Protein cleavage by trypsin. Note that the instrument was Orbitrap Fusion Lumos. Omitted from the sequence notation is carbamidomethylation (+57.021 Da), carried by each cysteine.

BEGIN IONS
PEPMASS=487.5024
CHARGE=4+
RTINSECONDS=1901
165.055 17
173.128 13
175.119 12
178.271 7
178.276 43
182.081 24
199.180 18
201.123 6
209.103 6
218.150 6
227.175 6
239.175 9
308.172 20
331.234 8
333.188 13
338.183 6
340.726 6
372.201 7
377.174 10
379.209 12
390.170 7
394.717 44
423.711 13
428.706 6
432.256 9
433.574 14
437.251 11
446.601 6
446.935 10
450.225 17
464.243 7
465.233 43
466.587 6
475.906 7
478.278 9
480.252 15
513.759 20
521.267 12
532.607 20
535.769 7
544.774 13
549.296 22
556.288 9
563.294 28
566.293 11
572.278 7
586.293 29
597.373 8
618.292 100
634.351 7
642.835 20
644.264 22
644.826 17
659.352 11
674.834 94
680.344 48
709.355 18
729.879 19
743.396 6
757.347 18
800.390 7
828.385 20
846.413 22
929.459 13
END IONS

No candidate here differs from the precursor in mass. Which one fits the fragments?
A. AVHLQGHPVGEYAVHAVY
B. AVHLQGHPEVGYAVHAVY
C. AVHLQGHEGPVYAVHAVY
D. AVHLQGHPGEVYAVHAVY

The answer is C. Matched b and y ions per candidate: 11 for A, 11 for B, 14 for C and 12 for D.

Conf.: 99%
Fragment annotation:
m/z 680.344: b13++
m/z 465.233: b9++
m/z 563.294: b11++
m/z 182.081: y1+
m/z 308.172: b3+
m/z 532.607: b15+++
m/z 513.759: b10++
m/z 729.879: b14++
m/z 644.826: b12++
m/z 929.459: b9+
m/z 379.209: int. HLQ
m/z 659.352: y6+
m/z 556.288: b16+++
m/z 478.278: int. VHLQ
m/z 372.201: b7++
m/z 743.396: b7+